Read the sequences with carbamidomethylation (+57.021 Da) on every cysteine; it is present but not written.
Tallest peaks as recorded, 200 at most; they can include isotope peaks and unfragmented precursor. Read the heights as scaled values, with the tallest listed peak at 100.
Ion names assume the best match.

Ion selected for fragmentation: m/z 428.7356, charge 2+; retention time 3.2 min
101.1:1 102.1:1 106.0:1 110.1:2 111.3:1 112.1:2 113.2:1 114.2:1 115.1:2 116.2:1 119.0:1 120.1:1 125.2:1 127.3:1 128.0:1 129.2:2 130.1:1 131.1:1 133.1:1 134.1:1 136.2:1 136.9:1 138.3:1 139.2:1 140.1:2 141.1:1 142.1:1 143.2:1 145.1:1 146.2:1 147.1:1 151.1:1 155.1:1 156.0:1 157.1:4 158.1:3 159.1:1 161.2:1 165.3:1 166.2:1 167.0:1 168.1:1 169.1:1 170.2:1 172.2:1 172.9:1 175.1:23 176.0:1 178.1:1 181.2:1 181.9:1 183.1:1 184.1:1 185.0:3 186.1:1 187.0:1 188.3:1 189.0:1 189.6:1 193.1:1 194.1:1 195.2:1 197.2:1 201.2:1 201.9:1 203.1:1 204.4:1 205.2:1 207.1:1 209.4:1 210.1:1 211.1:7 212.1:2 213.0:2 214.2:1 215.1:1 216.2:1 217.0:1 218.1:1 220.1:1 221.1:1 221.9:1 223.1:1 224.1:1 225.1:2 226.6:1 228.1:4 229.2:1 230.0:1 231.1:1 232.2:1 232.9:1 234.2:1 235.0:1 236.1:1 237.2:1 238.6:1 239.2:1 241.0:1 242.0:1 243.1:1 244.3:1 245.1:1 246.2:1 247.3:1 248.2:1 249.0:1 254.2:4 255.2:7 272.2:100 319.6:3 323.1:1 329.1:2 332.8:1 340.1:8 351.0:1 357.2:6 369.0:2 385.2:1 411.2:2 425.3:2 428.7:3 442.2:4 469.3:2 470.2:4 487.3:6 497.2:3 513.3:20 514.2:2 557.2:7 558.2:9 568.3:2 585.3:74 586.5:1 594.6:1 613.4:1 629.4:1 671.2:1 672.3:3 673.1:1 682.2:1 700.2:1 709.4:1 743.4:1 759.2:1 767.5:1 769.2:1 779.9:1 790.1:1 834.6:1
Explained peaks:
mz,ion
272.2,y2
585.3,y5
175.1,y1
557.2,a5
157.1,y1-H2O
497.2,y4-NH3
129.2,a1
Putative IDs: {"RDAEIPR": "low, 50%", "NNDKIPR": "low, 40%"}
The fragments do not clearly separate these candidates.
Precursor neutral mass: 855.457 Da

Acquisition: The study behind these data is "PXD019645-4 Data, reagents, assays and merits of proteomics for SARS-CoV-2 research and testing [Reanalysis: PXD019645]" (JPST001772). Digest: trypsin. For these measurements the instrument was Orbitrap Fusion Lumos. Fragment m/z values are accurate only to about 0.5.